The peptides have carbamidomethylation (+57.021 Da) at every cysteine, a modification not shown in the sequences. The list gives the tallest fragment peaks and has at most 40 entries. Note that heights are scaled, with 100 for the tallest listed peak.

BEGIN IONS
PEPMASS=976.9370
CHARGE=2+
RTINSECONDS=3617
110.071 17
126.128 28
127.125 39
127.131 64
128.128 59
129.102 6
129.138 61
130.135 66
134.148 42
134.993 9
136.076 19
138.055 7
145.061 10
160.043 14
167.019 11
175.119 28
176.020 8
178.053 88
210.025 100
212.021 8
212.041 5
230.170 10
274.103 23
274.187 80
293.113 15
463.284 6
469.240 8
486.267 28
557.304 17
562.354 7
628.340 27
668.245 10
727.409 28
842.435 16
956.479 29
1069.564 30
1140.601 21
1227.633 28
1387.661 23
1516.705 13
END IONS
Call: SGEYECSALNDVAAPDVR
Posterior probability: 0.99
PTMs: only the fixed ones | Theoretical neutral mass: 1951.8582 Da | Cleavages seen: 15 of 17 | Protein match: Opioid binding protein/cell adhesion molecule-like (Opcml, G5E8G3) | Position in protein: 197-214 | Species: Mus musculus | Precursor neutral mass: 1951.859 Da | Peptide ends: one end was not made by the enzyme | Residues whose order the peaks leave open: S1-G2, P15-D16
Interpreted peaks:
- Imm-Y, 136.08
- b(2), 145.06
- y(1), 175.12
- b(3), 274.10
- y(2), 274.19
- y(4)-NH3, 469.24
- y(4), 486.27
- y(5), 557.30
- y(6), 628.34
- y(7), 727.41
- y(8), 842.44
- y(9), 956.48
- y(10), 1069.56
- y(11), 1140.60
- y(12), 1227.63
- y(13), 1387.66
- y(14), 1516.71

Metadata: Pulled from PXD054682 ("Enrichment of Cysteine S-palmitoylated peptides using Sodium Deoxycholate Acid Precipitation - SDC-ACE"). The study covers Acyrthosiphon pisum and Mus musculus. Recorded for this sample: material: tissue membrane protein fraction (pooled TMT mix of six tissues); tmt channels: kidney, heart, brain, liver, brown adipose tissue, white adipose tissue (2 replicates each), tissue mixture; extract: SDC-ACE enriched de-palmitoylated peptides; method: TMTpro labelling, high pH RP fractionation, Orbitrap Exploris 480, HCD; fraction: high pH fraction 02. The protease here was trypsin. MS/MS fragmentation: HCD.